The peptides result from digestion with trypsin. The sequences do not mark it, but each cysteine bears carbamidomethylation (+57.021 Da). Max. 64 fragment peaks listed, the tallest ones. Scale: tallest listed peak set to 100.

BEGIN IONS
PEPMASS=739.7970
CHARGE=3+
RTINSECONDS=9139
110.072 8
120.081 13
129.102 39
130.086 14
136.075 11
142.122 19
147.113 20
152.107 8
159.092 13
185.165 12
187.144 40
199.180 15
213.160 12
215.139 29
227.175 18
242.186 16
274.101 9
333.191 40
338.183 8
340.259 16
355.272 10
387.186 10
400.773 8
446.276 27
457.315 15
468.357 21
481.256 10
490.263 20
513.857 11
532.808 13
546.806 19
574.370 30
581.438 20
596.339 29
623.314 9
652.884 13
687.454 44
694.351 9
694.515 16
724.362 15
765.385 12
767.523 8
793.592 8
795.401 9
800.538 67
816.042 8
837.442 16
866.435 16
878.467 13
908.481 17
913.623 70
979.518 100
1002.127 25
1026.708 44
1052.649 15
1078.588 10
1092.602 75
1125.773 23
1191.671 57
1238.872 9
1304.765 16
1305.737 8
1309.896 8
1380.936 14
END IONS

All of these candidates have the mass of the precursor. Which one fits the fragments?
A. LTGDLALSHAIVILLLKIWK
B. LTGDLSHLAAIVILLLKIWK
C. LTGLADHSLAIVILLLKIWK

Choice B (LTGDLSHLAAIVILLLKIWK). Looking at matched b and y ions, we get 27 for A, 30 for B and 27 for C.

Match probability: 0.99
Peak identities:
* 110.07 = H immonium
* 129.10 = y(1)-H2O+
* 130.09 = y(1)-NH3+
* 147.11 = y(1)+
* 159.09 = W immonium
* 185.17 = internal-IV-CO
* 187.14 = a(2)+
* 199.18 = internal-IL-CO
* 213.16 = internal-IV
* 215.14 = b(2)+
* 227.18 = internal-IL
* 242.19 = internal-LK
* 274.10 = internal-TGD
* 333.19 = y(2)+
* 338.18 = internal-LSH
* 340.26 = internal-ILL
* 355.27 = internal-LLK
* 387.19 = b(4)+
* 400.77 = y(6)++
* 446.28 = y(3)+
* 457.32 = y(7)++
* 468.36 = internal-LLLK
* 481.26 = b(10)-H2O++
* 490.26 = b(10)++
* 513.86 = y(8)++
* 546.81 = b(11)++
* 574.37 = y(4)+
* 596.34 = b(12)++
* 652.88 = b(13)++
* 687.45 = y(5)+
* 724.36 = b(7)+
* 800.54 = y(6)+
* 816.04 = y(14)++
* 837.44 = b(8)+
* 908.48 = b(9)+
* 913.62 = y(7)+
* 979.52 = b(10)+
* 1002.13 = y(18)++
* 1026.71 = y(8)+
* 1052.65 = y(19)++
* 1092.60 = b(11)+
* 1125.77 = y(9)+
* 1191.67 = b(12)+
* 1304.77 = b(13)+
* 1309.90 = y(11)+
* 1380.94 = y(12)+